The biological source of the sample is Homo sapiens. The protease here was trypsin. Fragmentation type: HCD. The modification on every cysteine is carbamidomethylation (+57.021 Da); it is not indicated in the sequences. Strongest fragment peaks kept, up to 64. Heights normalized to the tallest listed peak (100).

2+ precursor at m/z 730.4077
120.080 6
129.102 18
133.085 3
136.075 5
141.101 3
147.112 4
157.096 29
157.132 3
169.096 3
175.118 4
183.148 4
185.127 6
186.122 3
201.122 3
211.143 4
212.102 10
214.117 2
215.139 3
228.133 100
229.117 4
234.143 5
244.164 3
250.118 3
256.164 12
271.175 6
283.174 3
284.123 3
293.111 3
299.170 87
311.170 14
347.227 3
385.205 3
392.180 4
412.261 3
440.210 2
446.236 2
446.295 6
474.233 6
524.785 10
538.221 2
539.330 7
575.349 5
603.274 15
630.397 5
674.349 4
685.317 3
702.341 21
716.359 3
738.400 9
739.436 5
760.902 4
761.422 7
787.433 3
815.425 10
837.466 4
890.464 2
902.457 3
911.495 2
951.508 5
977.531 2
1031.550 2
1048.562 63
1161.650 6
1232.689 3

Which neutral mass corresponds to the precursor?
Multiplying (m/z − 1.00728) by 2 gives a neutral mass of 1458.801 Da.

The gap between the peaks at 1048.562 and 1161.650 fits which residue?
Measured gap 113.088 versus residue mass 113.084: a match to leucine or isoleucine (L/I).

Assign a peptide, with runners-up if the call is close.
[Carbamyl]-LAALPNVYEVISK
Match probability: 0.99

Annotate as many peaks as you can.
a1 at 129.102, imm Y at 136.075, y1 at 147.112, b1 at 157.096, AL-28 internal at 157.132, LP-28 internal at 183.148, AL internal at 185.127, NV-28 internal at 186.122, IS internal at 201.122, LP internal at 211.143, PN internal at 212.102, NV internal at 214.117, b2 at 228.133, EV internal at 229.117, y2 at 234.143, AAL internal at 256.164, a3 at 271.175, YE internal at 293.111, b3 at 299.170, PNV internal at 311.170, y3 at 347.227, VYE internal at 392.180, y4 at 446.295, PNVY internal at 474.233, y9^2 at 524.785, PNVYE internal at 603.274, PNVYEV internal at 702.341, y6 at 738.400, y7 at 837.466, y8 at 951.508, y9 at 1048.562, y10 at 1161.650, y11 at 1232.689